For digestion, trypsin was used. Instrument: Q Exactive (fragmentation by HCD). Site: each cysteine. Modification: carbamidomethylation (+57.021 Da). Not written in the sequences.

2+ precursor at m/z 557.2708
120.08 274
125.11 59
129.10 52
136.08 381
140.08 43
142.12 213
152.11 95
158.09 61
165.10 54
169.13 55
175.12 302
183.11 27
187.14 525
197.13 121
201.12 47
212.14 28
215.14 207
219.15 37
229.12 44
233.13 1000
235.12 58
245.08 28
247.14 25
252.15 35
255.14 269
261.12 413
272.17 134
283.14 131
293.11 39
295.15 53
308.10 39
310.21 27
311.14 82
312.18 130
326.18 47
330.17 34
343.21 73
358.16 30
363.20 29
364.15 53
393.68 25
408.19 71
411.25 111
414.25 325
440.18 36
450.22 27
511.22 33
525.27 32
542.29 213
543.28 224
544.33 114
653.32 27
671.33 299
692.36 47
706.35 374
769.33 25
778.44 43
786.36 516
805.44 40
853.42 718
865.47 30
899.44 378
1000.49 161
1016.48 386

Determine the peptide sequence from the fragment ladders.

The precursor m/z of 557.2708 at charge 2+ translates to a neutral mass of 1112.527 Da.

Here is the y series, read from the C-terminus and starting from water plus a proton (19.018):
y1 175.12: +156.10 = R
y2 272.17: +97.05 = P
y3 343.21: +71.04 = A
y4 414.25: +71.04 = A
y5 543.28: +129.03 = E
y6 706.35: +163.07 = Y
y7 853.42: +147.07 = F
y8 1016.48: +163.06 = Y
Step from the final y ion to the whole peptide (MH+): 97.05 = P

Stepping through the b ions from the N-terminus, beginning from a proton (1.007):
b2 261.12: +260.11 = a gap (could be L/I + M(+15.99), or P + Y, in either order)
b3 408.19: +147.07 = F

The peptide comes out as PYFYEAAPR, calculated mass 1112.529 Da.

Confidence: secure
Identified fragments: 120.08 (imm F); 136.08 (imm Y); 158.09 (y(1)-NH3); 175.12 (y(1)); 233.13 (a(2)); 255.14 (y(2)-NH3); 261.12 (b(2)); 272.17 (y(2)); 283.14 (YF-CO internal); 293.11 (YE internal); 311.14 (YF internal); 326.18 (y(3)-NH3); 343.21 (y(3)); 364.15 (YEA internal); 408.19 (b(3)); 414.25 (y(4)); 440.18 (FYE internal); 511.22 (FYEA internal); 525.27 (y(5)-H2O); 543.28 (y(5)); 706.35 (y(6)); 853.42 (y(7)); 1016.48 (y(8))